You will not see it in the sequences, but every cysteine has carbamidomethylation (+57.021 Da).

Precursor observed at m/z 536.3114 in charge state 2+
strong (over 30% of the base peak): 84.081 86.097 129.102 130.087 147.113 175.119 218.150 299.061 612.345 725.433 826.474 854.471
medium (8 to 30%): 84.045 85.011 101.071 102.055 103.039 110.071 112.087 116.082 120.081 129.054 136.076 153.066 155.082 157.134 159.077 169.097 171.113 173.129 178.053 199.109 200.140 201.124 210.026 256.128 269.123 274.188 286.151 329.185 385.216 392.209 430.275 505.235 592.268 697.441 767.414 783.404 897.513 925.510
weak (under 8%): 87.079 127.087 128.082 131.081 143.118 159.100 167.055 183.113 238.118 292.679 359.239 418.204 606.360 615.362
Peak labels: 147.11 -> y1 +K, 218.15 -> y2 +A, 612.35 -> b6, 725.43 -> b7 +I, 854.47 -> b8 +E, 925.51 -> b9 +A, 129.10 -> y1-H2O, 130.09 -> y1-NH3, 200.14 -> y2-H2O, 201.12 -> y2-NH3, 329.19 -> y3-H2O, 157.13 -> a2, 826.47 -> a8, 897.51 -> a9, 84.05 -> immonium E-H2O, 84.08 -> immonium K-NH3, 86.10 -> immonium L/I, 102.06 -> immonium E, 112.09 -> immonium R-NH3
Match: AIRDGVIEAK 0.90
Modifications: none | Elemental formula: C46H82N14O15 | Calculated mass: 1070.6084 Da | Precursor error: -0.2 ppm | Intensity explained: 58% | Bonds covered: 4 of 9 | Observed mass: 1070.608 Da

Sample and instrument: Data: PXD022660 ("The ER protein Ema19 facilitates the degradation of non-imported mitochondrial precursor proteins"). Species in the dataset: Chlamydomonas reinhardtii and Saccharomyces cerevisiae. Sample details: material: cell lysate; medium: full medium with 2% glucose; extract: GFP-Trap co-immunoprecipitation, on-bead tryptic digest. Proteolysis was carried out with trypsin. Acquisition was done on Q Exactive HF. Multiply charged fragments may be listed at their singly charged m/z, since the data were charge-deconvoluted.